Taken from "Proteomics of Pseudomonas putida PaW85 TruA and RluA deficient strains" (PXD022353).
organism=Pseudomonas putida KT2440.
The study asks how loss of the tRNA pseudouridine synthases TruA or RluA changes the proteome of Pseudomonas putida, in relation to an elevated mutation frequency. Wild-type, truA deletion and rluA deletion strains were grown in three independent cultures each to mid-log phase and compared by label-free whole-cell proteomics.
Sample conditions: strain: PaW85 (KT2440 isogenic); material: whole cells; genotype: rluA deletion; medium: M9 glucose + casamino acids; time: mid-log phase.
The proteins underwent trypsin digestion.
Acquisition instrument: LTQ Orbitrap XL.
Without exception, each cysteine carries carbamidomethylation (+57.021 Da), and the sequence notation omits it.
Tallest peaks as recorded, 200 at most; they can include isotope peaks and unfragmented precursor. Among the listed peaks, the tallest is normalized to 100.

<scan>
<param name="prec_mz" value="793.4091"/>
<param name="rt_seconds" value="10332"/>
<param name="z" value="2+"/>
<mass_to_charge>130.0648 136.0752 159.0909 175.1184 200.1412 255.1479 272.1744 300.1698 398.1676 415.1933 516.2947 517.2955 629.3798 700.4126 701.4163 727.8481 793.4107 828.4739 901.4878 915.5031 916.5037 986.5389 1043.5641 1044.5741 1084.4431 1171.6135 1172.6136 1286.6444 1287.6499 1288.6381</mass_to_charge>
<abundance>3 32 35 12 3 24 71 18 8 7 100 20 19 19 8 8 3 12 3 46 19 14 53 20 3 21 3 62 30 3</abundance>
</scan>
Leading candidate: WLDQGASQALPIMR - high
Monoisotopic mass: 1584.8082 Da
Precursor mass error: -2.9 ppm
Matched intensity: 87%
Cleavages seen: 10 of 13
Organism: Pseudomonas putida
Residues the ladder does not order: W1-L2, P11-M13
Fragment ions:
- y1, 175.12
- y4, 516.29
- y5, 629.38
- y6, 700.41
- y7, 828.47
- y8, 915.50
- y9, 986.54
- y10, 1043.56
- y11, 1171.61
- y12, 1286.64
- b2, 300.17
- b3, 415.19
- a2, 272.17
- precursor^2+, 793.41
- Imm-W, 159.09
- y4 isotope, 517.30
- y6 isotope, 701.42
- y8 isotope, 916.50
- y10 isotope, 1044.57
- y11 isotope, 1172.61
- y12 isotope, 1287.65